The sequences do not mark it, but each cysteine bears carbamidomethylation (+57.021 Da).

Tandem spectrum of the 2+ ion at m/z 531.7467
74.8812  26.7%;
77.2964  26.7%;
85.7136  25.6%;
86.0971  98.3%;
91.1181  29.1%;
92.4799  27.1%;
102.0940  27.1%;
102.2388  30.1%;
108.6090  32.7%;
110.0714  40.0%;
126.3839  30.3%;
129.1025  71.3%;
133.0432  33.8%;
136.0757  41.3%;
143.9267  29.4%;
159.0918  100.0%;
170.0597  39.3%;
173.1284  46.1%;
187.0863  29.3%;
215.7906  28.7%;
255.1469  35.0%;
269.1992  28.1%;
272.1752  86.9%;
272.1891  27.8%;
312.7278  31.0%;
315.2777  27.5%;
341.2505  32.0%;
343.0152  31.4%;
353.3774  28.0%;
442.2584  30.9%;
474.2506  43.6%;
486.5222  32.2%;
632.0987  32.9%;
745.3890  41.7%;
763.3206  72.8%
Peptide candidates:
1) WICEMAPR (prob. 90%)
Modified residues: only the fixed ones
Precursor error: +0.2 ppm
Bond coverage: 3 of 7
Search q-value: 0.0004
Protein: C-type lectin domain family 4 member M-like (LOC115566269, A0A671U7I0)
Protein positions: 302-309
Organism: Sparus aurata
Neutral mass: 1061.479 Da
Residues the ladder does not order: W1-I2, C3-E4, M5-A6, P7-R8
Assigned peaks:
86.0971 imm. L/I
133.0432 imm. C(cam)
159.0918 imm. W
255.1469 y2-NH3
272.1752 y2
474.2506 y4
763.3206 y6

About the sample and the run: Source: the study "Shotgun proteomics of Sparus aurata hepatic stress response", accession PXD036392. Sampled organism(s): Sparus aurata. Conditions of this sample: material: liver; trial: net handling; time: 45 days. The enzyme used for digestion was trypsin. Acquired on Q Exactive.